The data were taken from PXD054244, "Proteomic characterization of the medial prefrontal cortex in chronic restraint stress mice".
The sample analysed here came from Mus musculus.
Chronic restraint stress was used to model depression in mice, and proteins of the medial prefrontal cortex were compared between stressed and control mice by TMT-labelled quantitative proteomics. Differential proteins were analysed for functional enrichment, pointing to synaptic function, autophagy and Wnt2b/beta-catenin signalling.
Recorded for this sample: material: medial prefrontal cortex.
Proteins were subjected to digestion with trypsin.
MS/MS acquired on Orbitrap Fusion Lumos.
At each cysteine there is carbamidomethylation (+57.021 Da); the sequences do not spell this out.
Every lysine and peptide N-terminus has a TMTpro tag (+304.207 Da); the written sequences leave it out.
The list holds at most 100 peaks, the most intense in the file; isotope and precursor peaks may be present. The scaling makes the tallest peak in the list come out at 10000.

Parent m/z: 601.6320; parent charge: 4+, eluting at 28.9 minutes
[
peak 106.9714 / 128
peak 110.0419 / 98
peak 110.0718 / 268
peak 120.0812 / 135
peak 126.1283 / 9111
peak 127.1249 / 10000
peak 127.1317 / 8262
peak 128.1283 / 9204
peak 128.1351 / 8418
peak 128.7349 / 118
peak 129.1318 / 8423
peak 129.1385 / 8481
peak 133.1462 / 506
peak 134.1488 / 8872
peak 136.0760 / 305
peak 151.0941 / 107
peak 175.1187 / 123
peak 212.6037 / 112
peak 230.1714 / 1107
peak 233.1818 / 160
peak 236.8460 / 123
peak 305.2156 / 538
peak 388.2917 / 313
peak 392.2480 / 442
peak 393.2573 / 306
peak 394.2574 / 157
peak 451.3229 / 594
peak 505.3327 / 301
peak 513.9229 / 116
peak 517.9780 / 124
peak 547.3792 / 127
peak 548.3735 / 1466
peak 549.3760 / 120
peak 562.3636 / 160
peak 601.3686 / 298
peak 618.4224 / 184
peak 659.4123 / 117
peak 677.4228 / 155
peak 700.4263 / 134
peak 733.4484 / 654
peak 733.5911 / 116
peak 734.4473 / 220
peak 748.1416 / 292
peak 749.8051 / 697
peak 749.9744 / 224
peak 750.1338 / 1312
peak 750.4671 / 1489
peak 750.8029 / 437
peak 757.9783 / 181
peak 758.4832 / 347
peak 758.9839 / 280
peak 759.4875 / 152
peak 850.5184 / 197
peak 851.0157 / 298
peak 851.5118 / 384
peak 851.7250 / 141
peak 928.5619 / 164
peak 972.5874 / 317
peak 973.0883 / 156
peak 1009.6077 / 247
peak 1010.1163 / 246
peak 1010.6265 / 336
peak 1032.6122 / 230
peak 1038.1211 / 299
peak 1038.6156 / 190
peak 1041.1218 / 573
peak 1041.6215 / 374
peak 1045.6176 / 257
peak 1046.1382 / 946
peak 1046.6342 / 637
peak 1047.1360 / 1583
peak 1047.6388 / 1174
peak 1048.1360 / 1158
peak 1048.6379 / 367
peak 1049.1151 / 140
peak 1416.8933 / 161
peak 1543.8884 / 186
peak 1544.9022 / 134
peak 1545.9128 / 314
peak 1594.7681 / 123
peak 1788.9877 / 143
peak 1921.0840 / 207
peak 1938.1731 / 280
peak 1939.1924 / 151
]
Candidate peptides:
  SLIDKEKEPK (prob. 99%)
Elemental formula: C84[13C]28H191N17[15N]8O30
Calculated mass: 2402.4891 Da
Mass error: +4.1 ppm
Share of listed intensity explained: 78%
Bonds covered: 7 of 9
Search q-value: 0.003
Taxon: Mus musculus
Assigned peaks: tag reporter 126.1283 | tag reporter 127.1249 | tag reporter 127.1317 | tag reporter 128.1283 | tag reporter 128.1351 | tag reporter 129.1318 | tag reporter 129.1385 | tag reporter 133.1462 | tag reporter 134.1488 | intact tag 305.2156 | b1+ 392.2480 | y1+ 451.3229 | b2+ 505.3327 | y2+ 548.3735 | y2+ iso1 549.3760 | b3+ 618.4224 | y3-H2O+ 659.4123 | y3+ 677.4228 | b4+ 733.4484 | b4+ iso1 734.4473 | b8++ 928.5619